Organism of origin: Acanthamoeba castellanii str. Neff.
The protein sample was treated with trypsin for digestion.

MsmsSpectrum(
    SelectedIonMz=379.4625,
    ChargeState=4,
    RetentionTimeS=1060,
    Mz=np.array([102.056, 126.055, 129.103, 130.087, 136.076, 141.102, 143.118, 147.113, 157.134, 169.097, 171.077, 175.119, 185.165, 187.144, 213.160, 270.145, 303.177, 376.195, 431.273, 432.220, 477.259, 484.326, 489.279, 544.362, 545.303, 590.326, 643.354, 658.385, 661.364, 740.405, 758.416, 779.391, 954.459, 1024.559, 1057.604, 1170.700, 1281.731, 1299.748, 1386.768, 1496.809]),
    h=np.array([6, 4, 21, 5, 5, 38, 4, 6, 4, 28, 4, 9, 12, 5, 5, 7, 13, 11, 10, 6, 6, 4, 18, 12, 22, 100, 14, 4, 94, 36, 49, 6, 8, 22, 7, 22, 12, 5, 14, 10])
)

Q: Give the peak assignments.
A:
175.119  y1
303.177  y2
431.273  y3
544.362  y4
1057.604  y8
1170.700  y9
1299.748  y10
1386.768  y11
1281.731  y10-H2O
954.459  b8-NH3
102.056  imm. E

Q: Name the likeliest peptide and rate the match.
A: QSELRVEELKQR
Confidence in the match: high
Not ruled out: -

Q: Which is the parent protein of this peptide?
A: Uncharacterized protein (ACA1_142840, L8HBI7), residues 421 to 432.

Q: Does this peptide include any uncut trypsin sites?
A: After R5 and K10; 2 in total.